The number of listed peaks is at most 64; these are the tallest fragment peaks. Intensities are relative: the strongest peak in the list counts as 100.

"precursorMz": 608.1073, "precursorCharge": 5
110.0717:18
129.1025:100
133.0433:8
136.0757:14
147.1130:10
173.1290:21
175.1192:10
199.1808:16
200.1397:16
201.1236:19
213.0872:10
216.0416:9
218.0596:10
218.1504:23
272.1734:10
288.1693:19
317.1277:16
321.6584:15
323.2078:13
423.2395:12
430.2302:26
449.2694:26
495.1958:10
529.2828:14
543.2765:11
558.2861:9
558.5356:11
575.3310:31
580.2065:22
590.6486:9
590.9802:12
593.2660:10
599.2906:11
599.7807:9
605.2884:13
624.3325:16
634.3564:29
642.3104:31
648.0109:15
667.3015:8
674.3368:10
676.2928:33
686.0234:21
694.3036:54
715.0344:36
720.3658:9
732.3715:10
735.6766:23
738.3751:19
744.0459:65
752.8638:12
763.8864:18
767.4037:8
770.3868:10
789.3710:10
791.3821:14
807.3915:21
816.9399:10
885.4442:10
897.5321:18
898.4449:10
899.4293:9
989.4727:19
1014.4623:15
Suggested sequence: KYEDGTISSNATHVEHPLC[+57.0215]PPKPGFVR
How sure: 0.99
PTMs: carbamidomethylation on C19; Molecular formula: C134H206N38O41S; Calculated monoisotopic mass: 3035.4923 Da; Precursor mass error: +2.6 ppm; Matched intensity: 48%; Backbone bonds with an ion: 14 of 26; Protein's organism: Mus musculus; Residues the ladder does not order: K1-T6, E15-H16, P17-L18, P20-K22, P23-V26
Annotated peaks: H immonium at 110.07 | C(cam) immonium at 133.04 | Y immonium at 136.08 | internal IS-CO at 173.13 | y1 at 175.12 | internal IS at 201.12 | y5++ at 288.17 | internal PPK at 323.21 | y11+++ at 423.24 | y8++ at 449.27 | y9++ at 529.28 | y5 at 575.33 | y15+++ at 590.65 | y15+++ isotope at 590.98 | y16+++ at 624.33 | y11++ at 634.36 | y17+++ at 648.01 | b6-H2O at 676.29 | y18+++ at 686.02 | b6 at 694.30 | y19+++ at 715.03 | y20+++ at 744.05 | y13++ at 767.40 | b7 at 807.39 | y14++ at 816.94 | y8 at 897.53

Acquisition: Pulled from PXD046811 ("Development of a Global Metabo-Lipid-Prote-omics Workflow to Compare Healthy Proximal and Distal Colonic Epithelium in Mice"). The sample derives from Mus musculus. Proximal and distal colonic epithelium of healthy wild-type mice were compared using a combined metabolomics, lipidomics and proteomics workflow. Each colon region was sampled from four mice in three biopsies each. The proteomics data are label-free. Recorded for this sample: genotype: wild type; health: healthy. Protein digestion was performed with trypsin. The fragmentation method was HCD, and the measurements were made on Q Exactive HF-X.